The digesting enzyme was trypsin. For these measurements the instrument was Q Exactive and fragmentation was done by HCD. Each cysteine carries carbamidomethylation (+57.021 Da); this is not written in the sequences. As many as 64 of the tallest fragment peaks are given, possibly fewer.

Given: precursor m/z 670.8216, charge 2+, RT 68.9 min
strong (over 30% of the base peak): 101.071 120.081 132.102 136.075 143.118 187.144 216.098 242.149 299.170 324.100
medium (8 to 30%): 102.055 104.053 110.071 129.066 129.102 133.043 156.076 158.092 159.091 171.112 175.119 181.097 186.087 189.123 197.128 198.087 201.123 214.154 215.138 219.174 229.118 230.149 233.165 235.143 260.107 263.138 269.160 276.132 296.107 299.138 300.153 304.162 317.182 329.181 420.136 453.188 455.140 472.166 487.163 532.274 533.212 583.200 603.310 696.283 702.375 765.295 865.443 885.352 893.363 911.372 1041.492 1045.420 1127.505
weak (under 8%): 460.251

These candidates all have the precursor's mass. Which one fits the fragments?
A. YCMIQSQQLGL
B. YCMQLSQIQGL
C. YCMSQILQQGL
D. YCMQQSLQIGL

Option: B; peptide: YCMQLSQIQGL. Matched b and y ions per candidate: 6 for A, 8 for B, 5 for C and 6 for D.

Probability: 0.99
Peak labels: y1 132.102, y2 189.123, y3 317.182, b2 324.100, b3 455.140, b4 583.200, b5 696.283, b7 911.372, y2-H2O 171.112, y3-H2O 299.170, y3-NH3 300.153, b7-H2O 893.363, a2 296.107, internal QLS 329.181, internal CMQ 420.136, imm Q 101.071, imm M 104.053, imm C(cam) 133.043, imm Y 136.075